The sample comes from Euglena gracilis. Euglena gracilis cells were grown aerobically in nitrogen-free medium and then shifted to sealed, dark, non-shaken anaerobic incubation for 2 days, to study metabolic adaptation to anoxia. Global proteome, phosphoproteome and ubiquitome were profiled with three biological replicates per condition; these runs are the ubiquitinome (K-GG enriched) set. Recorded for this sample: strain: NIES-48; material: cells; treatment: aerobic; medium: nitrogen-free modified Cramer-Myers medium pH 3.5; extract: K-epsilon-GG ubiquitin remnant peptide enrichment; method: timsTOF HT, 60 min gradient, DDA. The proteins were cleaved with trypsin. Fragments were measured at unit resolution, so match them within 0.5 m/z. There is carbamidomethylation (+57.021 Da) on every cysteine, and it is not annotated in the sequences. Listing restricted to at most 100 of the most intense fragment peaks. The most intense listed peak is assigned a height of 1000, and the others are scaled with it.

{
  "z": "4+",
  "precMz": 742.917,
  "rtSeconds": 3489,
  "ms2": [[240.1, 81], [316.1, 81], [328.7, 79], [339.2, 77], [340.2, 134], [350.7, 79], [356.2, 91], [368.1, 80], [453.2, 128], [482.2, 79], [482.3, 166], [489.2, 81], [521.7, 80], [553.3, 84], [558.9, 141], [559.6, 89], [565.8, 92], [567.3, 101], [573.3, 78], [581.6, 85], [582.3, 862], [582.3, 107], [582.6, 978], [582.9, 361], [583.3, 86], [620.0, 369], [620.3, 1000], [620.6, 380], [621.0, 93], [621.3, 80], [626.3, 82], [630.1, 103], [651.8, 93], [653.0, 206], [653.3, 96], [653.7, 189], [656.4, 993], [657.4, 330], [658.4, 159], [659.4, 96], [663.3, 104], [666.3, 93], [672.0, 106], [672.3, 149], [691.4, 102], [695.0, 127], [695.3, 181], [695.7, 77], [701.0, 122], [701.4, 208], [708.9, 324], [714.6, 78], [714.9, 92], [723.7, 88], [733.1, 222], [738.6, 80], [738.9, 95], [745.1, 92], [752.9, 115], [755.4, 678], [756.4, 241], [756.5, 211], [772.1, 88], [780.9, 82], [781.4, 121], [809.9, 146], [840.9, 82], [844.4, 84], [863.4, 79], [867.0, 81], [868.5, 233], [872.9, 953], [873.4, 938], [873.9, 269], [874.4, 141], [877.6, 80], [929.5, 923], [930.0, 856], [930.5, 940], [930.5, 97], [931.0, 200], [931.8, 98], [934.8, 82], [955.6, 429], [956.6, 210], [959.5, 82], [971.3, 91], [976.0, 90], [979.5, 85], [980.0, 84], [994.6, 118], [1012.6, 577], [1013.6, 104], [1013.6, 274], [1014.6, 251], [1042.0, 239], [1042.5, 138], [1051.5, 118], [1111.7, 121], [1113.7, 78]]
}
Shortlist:
1. MRVSEVFHARLSM[Oxidation]LAIVGSIVPELLGK, moderate
2. M[Oxidation]RVSEVFHARLSMLAIVGSIVPELLGK, very weak
Too few site-determining ions to place the modification firmly.
Observed mass: 2967.639 Da
Fragment annotation for the first candidate: 620.3 (b(16)+++), 656.4 (y(6)), 582.6 (b(15)+++), 872.9 (b(15)++), 929.5 (b(16)++), 755.4 (y(7)), 1012.6 (y(10)), 955.6 (y(9)), 657.4 (y(6) iso1), 756.4 (y(7) iso1), 868.5 (y(8)), 1111.7 (y(11)), 994.6 (y(10)-H2O), 1013.6 (y(10) iso1), 772.1 (b(13)-H2O++ or b(21)+++), 780.9 (b(13)++), 328.7 (y(6)++)